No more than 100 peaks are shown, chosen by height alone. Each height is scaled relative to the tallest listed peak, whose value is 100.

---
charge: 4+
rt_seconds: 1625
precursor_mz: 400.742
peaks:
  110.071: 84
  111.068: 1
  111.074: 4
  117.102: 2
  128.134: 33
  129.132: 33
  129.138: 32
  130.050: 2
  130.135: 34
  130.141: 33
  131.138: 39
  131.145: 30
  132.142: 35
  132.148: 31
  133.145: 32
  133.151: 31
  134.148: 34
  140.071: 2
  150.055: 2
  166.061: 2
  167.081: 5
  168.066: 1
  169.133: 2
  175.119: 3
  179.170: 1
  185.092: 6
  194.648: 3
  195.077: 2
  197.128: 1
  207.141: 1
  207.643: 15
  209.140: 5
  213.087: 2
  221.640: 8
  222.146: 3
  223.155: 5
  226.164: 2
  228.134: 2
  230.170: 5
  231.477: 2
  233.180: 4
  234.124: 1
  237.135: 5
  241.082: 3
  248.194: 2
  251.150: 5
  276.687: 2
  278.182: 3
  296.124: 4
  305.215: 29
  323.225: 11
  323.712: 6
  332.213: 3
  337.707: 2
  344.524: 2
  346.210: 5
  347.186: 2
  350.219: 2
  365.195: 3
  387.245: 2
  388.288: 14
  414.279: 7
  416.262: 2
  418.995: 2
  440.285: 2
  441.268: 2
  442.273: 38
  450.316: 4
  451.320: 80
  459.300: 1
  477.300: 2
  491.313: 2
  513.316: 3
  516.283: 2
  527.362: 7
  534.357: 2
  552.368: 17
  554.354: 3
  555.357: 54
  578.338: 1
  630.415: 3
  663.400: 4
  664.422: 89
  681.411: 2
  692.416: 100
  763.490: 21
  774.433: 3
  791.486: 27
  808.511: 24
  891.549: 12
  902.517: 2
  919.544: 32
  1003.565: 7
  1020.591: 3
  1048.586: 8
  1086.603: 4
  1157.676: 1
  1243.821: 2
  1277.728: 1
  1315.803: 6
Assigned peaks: 451.320 (y1+), 226.164 (y1++), 552.368 (y2+), 276.687 (y2++), 681.411 (y3+), 442.273 (b1+), 221.640 (b1++), 555.357 (b2+), 278.182 (b2++), 692.416 (b3+), 231.477 (b3+++), 791.486 (b4+), 919.544 (b5+), 1048.586 (b6+), 534.357 (y2-H2O+), 663.400 (y3-H2O+), 337.707 (b3-H2O++), 387.245 (b4-H2O++), 902.517 (b5-NH3+), 516.283 (b6-NH3++), 414.279 (a1+), 527.362 (a2+), 664.422 (a3+), 763.490 (a4+), 891.549 (a5+), 1020.591 (a6+), 209.140 (HV-CO internal), 223.155 (LH-CO internal), 228.134 (VQ internal), 237.135 (HV internal), 251.150 (LH internal), 350.219 (LHV internal), 365.195 (HVQ internal), 110.071 (immonium H), 305.215 (cleaved tag), 128.134 (tag reporter), 129.132 (tag reporter), 129.138 (tag reporter), 130.135 (tag reporter), 130.141 (tag reporter), 131.138 (tag reporter), 131.145 (tag reporter), 132.142 (tag reporter), 132.148 (tag reporter), 133.145 (tag reporter), 133.151 (tag reporter), 134.148 (tag reporter), 111.074 (immonium H 13C)
Best candidate: (+304.21)-HLHVQETK(+304.21) - near certain
Mods: a TMTpro tag on the N-terminus and a TMTpro tag on K8; Monoisotopic mass: 1598.9390 Da; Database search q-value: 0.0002; Protein: RAF proto-oncogene serine/threonine-protein kinase (Raf1, P11345); Protein's organism: Rattus norvegicus; Precursor neutral mass: 1598.939 Da

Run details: The sample was obtained from Rattus norvegicus. Recorded for this sample: material: hippocampus; time: aged (70 weeks old at start); tmt mix: ethanol gavage and water gavage rats; fraction: 4. Proteolysis was carried out with trypsin. The mass spectrometer used for acquisition was Q Exactive HF.